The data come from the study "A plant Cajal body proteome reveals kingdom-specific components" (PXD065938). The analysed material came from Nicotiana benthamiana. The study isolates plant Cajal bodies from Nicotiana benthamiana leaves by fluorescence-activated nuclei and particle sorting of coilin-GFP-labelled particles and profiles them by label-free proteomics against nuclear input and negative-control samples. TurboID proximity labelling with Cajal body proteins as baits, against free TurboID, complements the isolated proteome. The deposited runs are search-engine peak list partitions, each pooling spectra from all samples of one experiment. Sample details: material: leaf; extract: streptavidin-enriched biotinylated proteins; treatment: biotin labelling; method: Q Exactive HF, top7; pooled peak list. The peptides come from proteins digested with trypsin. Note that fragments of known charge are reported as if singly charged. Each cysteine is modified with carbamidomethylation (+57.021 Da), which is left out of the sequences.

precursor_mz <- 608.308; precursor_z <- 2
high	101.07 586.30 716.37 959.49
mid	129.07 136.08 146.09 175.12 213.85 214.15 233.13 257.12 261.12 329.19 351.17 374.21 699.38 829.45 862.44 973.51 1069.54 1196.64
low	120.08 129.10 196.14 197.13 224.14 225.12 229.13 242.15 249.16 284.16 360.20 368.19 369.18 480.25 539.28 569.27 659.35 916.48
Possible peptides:
* GAQPYIPENAR: very high, 99%
Modified residues: none
Elemental formula: C53H82N16O17
Calculated monoisotopic mass: 1214.6044 Da
Protein: AP-4 complex subunit epsilon (LOC107776976, A0A1S3YJK6)
Residues: 628-638
Measured neutral mass: 1214.601 Da
Residues the ladder does not order: G1-A2, P7-E8, N9-A10
Ions assigned: y8 = 959.49; y5 = 586.30; a2 = 101.07; b2 = 129.07; internal-PY = 261.12; y7 = 862.44; y6 = 699.38; b3 = 257.12; internal-PY-CO = 233.13; internal-PYI = 374.21; y9-H2O = 1069.54; y1 = 175.12; imm. Y = 136.08; y5-NH3 = 569.27; y3 = 360.20; a3 = 229.13; y8^2 = 480.25